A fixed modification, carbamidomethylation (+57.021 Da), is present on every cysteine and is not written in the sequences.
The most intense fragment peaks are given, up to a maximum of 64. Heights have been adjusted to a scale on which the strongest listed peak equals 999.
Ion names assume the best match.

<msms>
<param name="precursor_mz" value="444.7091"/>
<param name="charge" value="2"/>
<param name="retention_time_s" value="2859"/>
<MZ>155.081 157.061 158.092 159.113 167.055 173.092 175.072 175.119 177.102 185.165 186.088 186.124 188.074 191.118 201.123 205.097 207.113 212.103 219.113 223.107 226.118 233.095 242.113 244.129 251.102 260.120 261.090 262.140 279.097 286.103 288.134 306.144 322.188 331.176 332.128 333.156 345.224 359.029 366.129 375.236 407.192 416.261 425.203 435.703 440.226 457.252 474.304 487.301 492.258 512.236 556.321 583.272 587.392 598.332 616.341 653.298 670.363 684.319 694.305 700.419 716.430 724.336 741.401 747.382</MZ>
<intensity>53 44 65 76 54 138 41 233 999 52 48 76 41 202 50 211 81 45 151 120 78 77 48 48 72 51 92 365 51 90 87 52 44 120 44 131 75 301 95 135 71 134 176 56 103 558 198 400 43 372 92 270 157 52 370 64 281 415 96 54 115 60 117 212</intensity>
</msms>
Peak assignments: 262.140 y2 +DK | 425.203 y3 +Y | 512.236 y4 +S | 583.272 y5 +A | 684.319 y6 +T | 205.097 b2 +GF | 306.144 b3 +T | 244.129 y2-H2O | 407.192 y3-H2O | 288.134 b3-H2O | 177.102 a2 | 435.703 p-H2O^2 | 366.129 SYD internal
Assignment: GFTASYDK (confidence 99%)
PTMs: none | Chemical formula: C40H57N9O14 | Theoretical neutral mass: 887.4025 Da | Matched intensity: 35% | From protein: Invasion associated family protein (SPO1933, Q5LS37) | Location: 210-217 | Protein's organism: Ruegeria pomeroyi | Observed mass: 887.404 Da
Further peaks fit a co-eluting peptide: AAMEAAGIR, 2+, precursor 445.23. Ions: 175.119 y1 | 345.224 y3 | 416.261 y4 | 487.301 y5 | 616.341 y6 | 747.382 y7

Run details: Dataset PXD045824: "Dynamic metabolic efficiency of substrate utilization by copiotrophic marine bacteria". The study covers Alteromonas macleodii and Ruegeria pomeroyi DSS-3. The sample: strain: DSS-3; material: cells; medium: acetate. The protease used was trypsin. Spectra from Orbitrap Fusion.